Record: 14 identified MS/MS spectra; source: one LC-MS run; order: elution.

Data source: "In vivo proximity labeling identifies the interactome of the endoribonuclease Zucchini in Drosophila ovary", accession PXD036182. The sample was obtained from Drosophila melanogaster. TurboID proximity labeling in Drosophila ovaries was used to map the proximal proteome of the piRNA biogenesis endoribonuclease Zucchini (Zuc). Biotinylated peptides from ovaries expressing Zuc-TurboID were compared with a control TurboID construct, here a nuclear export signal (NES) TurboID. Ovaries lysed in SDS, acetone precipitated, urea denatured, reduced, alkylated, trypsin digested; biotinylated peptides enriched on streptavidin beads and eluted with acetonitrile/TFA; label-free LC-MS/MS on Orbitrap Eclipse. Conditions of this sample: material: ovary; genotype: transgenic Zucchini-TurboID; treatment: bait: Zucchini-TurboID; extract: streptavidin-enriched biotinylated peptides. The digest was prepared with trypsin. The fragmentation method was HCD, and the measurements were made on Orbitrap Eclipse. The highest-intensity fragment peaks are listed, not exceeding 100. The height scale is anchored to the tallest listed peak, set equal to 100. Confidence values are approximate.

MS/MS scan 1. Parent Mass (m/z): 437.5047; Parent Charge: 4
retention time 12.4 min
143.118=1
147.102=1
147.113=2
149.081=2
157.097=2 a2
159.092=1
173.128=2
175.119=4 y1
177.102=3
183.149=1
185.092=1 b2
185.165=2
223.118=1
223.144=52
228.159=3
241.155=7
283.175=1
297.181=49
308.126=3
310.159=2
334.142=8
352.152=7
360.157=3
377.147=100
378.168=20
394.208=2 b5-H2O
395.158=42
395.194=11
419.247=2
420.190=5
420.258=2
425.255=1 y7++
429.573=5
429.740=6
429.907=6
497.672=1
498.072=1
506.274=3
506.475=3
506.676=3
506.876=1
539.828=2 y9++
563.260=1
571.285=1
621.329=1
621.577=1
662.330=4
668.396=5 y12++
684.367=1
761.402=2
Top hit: SPAGVGSITKIYGGRKR
Conf.: probable, 90%
Intensity explained: 5%; Bond coverage: 5 of 16

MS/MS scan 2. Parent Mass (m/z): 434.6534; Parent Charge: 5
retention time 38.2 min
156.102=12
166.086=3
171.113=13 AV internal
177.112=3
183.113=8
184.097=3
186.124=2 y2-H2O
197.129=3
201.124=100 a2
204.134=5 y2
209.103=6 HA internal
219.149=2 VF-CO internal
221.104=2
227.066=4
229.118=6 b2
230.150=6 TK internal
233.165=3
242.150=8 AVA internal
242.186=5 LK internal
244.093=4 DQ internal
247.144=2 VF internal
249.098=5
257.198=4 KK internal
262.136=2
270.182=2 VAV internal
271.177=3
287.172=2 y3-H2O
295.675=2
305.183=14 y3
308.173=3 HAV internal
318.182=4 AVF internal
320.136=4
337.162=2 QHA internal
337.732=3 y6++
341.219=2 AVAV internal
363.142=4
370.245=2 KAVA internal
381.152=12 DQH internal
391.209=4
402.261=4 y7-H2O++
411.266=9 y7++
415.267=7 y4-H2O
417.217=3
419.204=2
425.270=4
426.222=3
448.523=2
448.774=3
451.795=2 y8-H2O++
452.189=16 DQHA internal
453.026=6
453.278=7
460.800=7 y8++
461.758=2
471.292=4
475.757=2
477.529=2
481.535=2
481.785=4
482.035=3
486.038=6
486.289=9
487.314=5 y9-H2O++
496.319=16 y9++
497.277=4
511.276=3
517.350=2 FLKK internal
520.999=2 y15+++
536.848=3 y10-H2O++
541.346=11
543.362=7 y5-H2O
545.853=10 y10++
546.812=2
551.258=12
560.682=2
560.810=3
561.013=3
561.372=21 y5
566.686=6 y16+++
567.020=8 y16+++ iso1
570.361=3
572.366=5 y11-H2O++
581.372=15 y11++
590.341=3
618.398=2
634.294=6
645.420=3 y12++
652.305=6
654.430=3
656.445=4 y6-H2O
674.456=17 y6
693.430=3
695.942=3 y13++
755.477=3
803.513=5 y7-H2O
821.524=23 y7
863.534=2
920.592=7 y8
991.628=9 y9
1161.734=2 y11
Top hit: DIDQHAVTKAVAVFLKKTGK
Conf.: secure, 99%
Intensity explained: 68%; Bond coverage: 14 of 19

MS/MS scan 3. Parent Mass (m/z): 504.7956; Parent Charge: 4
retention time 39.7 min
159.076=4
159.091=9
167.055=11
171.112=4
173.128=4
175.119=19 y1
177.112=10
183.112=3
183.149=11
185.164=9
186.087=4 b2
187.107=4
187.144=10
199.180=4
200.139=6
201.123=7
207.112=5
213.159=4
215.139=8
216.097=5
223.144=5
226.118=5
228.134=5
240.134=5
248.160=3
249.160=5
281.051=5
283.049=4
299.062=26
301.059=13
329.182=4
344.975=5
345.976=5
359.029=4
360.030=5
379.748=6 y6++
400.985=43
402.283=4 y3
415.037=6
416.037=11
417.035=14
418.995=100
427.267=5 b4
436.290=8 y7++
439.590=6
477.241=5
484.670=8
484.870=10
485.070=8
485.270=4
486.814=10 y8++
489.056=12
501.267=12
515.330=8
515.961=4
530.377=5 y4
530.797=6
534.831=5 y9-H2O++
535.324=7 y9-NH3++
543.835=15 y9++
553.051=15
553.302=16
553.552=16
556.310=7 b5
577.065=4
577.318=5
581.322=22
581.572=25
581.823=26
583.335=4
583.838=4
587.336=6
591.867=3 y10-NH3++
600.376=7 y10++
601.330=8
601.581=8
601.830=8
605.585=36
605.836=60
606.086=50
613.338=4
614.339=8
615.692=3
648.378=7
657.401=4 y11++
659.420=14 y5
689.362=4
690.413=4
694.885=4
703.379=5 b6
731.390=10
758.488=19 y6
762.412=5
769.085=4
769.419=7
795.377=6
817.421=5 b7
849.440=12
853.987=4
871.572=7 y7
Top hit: GQKIEFNLNTLVEKVKR
Conf.: secure, 99%
Intensity explained: 16%; Bond coverage: 13 of 16

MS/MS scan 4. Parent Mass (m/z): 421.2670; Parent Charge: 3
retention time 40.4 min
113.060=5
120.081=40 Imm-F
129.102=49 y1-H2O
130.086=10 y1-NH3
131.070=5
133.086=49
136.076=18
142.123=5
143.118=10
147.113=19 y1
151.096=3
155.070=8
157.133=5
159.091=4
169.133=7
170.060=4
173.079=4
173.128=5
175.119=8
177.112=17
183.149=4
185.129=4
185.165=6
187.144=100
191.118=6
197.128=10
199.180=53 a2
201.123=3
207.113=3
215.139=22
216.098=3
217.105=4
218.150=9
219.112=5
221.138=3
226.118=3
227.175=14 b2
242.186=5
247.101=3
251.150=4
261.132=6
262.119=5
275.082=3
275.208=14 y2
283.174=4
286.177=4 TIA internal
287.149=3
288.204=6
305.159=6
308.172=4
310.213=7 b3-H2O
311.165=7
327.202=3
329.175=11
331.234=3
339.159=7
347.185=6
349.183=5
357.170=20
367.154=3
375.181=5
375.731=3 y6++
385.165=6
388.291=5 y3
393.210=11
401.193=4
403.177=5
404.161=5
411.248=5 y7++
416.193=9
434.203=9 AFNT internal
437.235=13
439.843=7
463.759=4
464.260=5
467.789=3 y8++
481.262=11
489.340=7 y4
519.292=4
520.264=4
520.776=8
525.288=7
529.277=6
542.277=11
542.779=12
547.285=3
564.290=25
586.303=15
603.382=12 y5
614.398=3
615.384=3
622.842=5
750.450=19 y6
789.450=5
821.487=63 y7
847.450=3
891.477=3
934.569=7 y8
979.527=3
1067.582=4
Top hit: LLTIAFNTLKK
Conf.: secure, 99%
Intensity explained: 34%; Bond coverage: 9 of 10

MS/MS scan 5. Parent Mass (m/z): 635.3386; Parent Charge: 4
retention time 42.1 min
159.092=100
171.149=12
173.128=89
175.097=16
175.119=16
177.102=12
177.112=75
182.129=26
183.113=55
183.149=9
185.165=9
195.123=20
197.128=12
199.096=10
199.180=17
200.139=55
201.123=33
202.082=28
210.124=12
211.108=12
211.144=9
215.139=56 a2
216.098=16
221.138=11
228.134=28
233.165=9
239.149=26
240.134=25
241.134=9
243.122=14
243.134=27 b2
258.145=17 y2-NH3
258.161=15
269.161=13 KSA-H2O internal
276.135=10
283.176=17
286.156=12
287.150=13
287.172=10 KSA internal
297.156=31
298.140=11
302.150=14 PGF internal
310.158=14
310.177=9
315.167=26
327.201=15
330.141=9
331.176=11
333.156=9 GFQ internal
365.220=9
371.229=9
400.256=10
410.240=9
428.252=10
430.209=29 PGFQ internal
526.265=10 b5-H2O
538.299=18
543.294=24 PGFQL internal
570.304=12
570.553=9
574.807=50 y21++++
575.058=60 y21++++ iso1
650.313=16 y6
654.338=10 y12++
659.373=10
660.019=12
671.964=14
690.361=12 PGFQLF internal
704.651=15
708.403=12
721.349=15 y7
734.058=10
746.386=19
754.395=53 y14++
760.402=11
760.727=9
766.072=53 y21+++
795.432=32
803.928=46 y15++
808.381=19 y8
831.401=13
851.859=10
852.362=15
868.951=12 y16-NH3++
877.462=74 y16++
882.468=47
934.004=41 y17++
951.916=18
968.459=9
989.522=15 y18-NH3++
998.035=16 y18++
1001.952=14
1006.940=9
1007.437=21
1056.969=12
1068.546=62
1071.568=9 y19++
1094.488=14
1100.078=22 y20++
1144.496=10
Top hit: IEPGFQLFVTVRTNKSASNSSQK
Conf.: secure, 99%
Intensity explained: 34%; Bond coverage: 12 of 22

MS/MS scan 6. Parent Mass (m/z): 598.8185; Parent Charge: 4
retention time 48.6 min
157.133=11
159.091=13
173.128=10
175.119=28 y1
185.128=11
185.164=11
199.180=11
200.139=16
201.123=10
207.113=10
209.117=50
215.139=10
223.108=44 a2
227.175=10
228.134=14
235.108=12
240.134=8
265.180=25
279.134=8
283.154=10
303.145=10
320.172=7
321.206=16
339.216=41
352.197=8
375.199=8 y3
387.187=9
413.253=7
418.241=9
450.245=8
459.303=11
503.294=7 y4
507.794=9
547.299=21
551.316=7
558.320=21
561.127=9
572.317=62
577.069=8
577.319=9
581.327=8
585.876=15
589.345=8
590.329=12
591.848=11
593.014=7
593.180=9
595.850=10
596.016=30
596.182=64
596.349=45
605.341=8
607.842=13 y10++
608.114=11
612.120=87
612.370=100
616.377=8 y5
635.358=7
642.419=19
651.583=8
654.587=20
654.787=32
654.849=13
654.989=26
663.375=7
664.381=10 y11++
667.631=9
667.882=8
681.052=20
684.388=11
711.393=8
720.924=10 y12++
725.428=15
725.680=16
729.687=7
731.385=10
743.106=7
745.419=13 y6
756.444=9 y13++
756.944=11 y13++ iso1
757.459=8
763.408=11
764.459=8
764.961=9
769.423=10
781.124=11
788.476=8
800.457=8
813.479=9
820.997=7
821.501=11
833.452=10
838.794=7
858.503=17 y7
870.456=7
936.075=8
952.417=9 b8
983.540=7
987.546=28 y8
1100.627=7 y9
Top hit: SYDNC[Carbamidomethyl]KIALLNIELELKAER
Conf.: probable, 90%
Intensity explained: 14%; Bond coverage: 12 of 19

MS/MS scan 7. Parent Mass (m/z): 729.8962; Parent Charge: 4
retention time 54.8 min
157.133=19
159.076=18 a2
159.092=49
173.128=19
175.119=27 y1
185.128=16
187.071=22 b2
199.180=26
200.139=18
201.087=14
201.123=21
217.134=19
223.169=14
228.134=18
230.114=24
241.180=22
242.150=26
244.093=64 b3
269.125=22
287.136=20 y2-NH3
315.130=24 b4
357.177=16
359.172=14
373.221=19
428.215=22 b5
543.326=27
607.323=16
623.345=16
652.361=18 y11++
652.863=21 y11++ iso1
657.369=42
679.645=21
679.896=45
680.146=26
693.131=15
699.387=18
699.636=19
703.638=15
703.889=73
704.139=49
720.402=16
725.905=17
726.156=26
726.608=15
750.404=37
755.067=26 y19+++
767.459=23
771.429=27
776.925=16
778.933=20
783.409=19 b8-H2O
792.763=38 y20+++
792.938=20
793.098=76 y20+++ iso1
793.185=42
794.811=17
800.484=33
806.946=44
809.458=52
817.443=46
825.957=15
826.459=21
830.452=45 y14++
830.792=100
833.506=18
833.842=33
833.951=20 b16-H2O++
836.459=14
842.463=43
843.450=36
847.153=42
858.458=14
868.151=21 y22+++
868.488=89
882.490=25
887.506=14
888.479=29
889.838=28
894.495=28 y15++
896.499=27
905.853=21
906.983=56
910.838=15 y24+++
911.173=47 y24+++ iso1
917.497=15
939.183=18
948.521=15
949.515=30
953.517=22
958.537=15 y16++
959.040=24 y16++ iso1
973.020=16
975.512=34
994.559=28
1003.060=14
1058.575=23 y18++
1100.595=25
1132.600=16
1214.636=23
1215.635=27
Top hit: ADGALLLM[Oxidation]EAKKENIALQLEAAFRER
Conf.: secure, 99%
Intensity explained: 23%; Bond coverage: 12 of 25

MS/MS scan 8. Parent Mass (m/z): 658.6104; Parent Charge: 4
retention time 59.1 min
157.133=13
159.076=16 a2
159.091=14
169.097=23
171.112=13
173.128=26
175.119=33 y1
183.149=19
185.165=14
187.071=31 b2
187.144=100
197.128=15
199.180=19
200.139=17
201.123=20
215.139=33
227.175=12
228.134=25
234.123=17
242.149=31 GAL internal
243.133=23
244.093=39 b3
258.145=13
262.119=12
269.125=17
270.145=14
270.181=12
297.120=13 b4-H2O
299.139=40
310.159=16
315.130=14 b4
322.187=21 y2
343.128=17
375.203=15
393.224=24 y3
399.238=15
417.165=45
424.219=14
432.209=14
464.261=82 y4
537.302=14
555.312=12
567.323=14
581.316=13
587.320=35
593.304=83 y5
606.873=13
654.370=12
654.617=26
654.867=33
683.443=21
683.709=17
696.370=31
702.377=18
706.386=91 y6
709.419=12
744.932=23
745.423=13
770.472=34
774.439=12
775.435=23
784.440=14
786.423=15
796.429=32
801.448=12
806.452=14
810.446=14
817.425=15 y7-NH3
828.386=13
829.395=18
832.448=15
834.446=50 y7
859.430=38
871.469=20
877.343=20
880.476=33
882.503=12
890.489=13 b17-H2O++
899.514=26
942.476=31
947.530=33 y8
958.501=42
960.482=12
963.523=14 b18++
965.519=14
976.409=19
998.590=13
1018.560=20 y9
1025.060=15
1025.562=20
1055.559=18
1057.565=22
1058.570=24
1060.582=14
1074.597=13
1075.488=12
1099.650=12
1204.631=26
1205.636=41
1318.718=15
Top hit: ADGALLLM[Oxidation]EAKKENIALQLEAAFR
Conf.: secure, 99%
Intensity explained: 27%; Bond coverage: 12 of 23

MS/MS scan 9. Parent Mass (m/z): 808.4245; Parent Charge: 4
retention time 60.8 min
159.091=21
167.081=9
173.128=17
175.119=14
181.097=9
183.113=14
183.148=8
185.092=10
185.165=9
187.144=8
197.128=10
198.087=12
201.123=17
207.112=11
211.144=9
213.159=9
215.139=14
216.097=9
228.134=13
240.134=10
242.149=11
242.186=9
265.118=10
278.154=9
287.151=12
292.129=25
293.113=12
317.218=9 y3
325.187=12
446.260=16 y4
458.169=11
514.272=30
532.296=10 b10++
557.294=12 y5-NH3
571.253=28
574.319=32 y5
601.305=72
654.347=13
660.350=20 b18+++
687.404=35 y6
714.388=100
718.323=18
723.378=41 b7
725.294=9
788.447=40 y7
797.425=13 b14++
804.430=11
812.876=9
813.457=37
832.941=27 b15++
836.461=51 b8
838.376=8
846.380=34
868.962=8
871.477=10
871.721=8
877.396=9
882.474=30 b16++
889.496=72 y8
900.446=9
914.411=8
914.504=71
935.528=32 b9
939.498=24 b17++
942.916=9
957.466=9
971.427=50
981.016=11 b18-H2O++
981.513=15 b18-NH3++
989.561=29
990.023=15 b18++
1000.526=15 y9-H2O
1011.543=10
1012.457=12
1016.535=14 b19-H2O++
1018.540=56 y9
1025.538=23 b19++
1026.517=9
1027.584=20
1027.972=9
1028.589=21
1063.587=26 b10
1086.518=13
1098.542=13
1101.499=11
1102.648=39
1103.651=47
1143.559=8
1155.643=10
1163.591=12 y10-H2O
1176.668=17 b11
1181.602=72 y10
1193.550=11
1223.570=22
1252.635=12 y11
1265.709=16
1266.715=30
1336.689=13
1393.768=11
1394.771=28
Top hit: IGTHSNLIVQLC[Carbamidomethyl]KEAVNTAYETTLQEGLK
Conf.: secure, 98%
Intensity explained: 37%; Bond coverage: 18 of 28
Another precursor seems to contribute: KLIEYQTLLYQITVISPNQR [z=3] - y1 175.119, b2 242.186, y4 514.272, y5 601.305, y6 714.388, y7 813.457, y8 914.504, b8 989.561, y9 1027.584, b9 1102.648, y10 1155.643, b10 1265.709, b11 1393.768

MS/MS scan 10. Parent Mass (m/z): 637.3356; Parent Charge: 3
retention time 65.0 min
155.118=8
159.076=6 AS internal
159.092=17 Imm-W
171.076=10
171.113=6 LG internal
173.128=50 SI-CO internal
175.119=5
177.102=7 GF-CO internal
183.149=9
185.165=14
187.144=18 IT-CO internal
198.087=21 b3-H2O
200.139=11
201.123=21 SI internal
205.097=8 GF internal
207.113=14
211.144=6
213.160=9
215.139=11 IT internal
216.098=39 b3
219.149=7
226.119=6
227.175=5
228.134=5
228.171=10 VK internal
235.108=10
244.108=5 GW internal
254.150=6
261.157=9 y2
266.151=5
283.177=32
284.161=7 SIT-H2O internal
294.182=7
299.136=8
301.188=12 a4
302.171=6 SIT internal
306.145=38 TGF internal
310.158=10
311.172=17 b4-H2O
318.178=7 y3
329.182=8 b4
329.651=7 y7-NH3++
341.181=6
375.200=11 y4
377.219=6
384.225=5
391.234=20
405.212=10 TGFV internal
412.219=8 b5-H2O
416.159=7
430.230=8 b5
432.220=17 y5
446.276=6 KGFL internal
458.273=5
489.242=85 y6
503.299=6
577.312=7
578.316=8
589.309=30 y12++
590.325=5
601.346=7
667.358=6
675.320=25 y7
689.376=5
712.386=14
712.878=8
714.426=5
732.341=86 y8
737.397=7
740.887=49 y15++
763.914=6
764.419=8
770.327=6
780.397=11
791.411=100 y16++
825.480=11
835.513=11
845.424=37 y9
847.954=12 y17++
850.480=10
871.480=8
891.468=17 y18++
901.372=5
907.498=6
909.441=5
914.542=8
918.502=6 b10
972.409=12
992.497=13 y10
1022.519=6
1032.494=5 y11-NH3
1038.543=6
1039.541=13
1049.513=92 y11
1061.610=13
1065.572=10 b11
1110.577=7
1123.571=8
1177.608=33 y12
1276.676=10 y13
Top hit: GASITGFVKGFLGWGGGGNK
Conf.: secure, 99%
Intensity explained: 68%; Bond coverage: 16 of 19

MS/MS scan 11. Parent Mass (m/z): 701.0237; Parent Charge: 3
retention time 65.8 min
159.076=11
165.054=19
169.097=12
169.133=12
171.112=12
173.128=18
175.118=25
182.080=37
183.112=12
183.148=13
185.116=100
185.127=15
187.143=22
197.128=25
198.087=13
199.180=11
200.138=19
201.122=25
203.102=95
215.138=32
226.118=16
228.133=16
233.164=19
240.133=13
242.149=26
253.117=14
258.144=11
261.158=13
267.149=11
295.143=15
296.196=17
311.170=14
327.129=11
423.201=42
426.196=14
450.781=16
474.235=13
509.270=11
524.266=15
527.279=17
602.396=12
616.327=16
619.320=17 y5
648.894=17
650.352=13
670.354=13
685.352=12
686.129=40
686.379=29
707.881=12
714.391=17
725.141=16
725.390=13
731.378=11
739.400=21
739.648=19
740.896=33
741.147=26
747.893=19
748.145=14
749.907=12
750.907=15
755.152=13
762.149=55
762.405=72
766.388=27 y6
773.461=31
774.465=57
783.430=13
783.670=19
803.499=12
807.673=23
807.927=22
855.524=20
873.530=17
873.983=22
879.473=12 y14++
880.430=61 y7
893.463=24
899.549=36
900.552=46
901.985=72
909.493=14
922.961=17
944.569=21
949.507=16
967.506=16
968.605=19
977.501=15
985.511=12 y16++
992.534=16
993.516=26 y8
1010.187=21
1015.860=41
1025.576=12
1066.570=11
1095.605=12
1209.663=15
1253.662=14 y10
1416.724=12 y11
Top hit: MPDNVKYFLINFC[Carbamidomethyl]QAIK
Conf.: probable, 90%
Intensity explained: 8%; Bond coverage: 8 of 16

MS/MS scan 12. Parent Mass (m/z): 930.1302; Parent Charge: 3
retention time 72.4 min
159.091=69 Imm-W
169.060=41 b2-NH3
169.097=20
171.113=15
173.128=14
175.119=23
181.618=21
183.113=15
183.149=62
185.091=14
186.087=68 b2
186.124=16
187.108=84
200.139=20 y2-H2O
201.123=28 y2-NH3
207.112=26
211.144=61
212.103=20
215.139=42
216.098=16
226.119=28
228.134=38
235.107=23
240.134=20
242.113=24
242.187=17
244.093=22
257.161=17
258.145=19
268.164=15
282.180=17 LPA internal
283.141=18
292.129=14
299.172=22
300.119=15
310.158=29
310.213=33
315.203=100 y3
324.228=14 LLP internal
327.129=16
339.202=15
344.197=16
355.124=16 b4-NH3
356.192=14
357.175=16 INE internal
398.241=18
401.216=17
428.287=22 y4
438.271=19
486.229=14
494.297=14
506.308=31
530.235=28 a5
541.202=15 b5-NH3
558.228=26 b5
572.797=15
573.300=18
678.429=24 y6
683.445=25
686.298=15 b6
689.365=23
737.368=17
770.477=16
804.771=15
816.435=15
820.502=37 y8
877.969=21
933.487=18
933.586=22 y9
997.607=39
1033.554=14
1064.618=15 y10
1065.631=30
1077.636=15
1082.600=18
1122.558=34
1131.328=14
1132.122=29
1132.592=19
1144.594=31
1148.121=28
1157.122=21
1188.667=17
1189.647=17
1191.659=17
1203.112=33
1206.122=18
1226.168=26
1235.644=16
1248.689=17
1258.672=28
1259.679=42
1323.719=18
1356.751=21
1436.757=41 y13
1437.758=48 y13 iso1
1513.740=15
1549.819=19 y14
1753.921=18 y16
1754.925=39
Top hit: ANEGWQYSVGFINEEMIAAHLLPAK
Conf.: secure, 99%
Intensity explained: 29%; Bond coverage: 12 of 24

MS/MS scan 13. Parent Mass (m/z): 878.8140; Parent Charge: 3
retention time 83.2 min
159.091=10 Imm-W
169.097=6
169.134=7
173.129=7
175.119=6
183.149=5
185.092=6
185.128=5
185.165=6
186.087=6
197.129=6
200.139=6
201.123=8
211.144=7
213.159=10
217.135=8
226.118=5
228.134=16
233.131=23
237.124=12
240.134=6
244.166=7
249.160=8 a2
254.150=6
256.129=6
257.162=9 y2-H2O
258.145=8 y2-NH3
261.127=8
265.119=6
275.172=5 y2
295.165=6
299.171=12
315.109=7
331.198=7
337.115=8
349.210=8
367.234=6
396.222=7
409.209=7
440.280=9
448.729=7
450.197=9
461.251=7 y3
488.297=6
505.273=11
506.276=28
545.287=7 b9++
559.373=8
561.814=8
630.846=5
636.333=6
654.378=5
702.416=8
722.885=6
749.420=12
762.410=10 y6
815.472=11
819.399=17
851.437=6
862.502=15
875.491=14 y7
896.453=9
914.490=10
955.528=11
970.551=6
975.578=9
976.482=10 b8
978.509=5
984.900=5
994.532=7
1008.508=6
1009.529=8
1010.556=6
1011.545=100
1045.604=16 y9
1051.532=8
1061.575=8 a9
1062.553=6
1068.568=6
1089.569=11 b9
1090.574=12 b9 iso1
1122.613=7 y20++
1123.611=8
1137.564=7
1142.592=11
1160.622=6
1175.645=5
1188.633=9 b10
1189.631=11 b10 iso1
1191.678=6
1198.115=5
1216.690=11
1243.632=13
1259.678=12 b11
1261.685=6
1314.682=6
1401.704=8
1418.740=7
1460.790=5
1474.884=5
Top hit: YLNSDRINIVATTQGILTSLWQK
Conf.: probable, 90%
Intensity explained: 19%; Bond coverage: 10 of 22
Another precursor seems to contribute: M[Oxidation]LPPDVQVILLSATMPPDVLEVSR [z=3] - y1 175.119, b2 261.127, y6 702.416, b8 896.453, y8 914.490, y9 1011.545, y10 1142.592, y11 1243.632, y13 1401.704

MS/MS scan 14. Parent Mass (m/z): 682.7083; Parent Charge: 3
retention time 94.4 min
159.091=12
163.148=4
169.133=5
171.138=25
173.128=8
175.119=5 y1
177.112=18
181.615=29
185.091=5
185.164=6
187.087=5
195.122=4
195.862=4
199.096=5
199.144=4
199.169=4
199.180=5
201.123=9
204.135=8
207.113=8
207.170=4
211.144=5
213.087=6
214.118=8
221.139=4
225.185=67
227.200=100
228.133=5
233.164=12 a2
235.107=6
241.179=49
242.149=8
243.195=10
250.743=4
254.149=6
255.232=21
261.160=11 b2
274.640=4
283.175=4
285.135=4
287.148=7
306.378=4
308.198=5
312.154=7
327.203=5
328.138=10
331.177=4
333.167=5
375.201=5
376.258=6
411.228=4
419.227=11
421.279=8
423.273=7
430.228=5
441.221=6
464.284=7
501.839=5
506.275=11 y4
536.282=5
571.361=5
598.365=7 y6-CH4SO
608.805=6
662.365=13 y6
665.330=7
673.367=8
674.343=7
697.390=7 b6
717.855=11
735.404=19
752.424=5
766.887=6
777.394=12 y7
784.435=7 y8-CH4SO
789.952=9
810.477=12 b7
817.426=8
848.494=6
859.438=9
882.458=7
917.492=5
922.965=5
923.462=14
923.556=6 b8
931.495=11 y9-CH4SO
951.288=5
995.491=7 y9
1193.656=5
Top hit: FLEPPLILQFADGVAM[Oxidation]LR
Conf.: probable, 90%
Intensity explained: 14%; Bond coverage: 9 of 17